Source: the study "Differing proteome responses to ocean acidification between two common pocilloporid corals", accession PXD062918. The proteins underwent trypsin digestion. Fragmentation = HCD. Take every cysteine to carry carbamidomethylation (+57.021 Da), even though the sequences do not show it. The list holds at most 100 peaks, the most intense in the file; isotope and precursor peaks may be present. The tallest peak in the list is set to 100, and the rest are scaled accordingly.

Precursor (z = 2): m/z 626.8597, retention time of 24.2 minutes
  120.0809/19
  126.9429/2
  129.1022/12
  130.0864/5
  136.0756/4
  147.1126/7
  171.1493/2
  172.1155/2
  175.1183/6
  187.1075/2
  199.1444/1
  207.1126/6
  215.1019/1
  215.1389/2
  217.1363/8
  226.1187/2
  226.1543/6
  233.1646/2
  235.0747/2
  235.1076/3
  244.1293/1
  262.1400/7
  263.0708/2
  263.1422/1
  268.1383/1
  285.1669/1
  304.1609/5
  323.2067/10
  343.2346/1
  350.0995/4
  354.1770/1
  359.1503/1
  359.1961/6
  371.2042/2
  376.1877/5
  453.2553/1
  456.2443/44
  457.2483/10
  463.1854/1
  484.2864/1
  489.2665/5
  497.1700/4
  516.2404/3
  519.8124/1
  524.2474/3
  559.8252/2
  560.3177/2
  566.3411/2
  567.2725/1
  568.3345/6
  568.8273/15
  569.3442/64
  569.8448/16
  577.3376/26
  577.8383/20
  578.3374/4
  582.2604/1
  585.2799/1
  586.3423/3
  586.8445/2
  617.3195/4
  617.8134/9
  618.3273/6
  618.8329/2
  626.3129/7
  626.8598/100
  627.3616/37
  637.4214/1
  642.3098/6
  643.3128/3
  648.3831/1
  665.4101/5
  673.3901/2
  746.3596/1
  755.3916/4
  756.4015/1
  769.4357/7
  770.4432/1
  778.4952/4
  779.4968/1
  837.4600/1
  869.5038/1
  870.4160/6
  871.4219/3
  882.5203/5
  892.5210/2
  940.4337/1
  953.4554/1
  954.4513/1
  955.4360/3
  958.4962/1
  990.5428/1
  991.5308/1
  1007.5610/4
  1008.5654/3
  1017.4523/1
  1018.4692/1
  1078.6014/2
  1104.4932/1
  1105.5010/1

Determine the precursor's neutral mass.
(m/z − 1.00728) × 2 = 1251.705 Da.

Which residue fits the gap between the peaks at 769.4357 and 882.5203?
Spacing 113.0846 -> leucine or isoleucine (L/I), residue mass 113.0841.

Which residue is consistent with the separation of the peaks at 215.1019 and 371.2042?
Spacing 156.1023 -> arginine (R), residue mass 156.1011.

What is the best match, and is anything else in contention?
1) DVRLPQQLQR 98%

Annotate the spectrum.
175.1183 = y1 | 187.1075 = a2 | 215.1019 = b2 | 285.1669 = y2-H2O | 354.1770 = b3-NH3 | 371.2042 = b3 | 484.2864 = b4 | 519.8124 = y8++ | 569.3442 = y9++ | 569.8448 = y9++ iso1 | 626.8598 = precursor++ | 627.3616 = precursor++ iso1 | 769.4357 = y6 | 770.4432 = y6 iso1 | 837.4600 = b7 | 882.5203 = y7 | 1078.6014 = b9

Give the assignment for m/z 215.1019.
You are looking at b2 at m/z 215.1019, which corresponds to the first 2 residues (DV), charge 1+.

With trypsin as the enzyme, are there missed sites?
1 skipped, after R3.

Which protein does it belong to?
Mechanosensory protein 2 (mec-2, A0A2B4SE63), residues 216 to 225.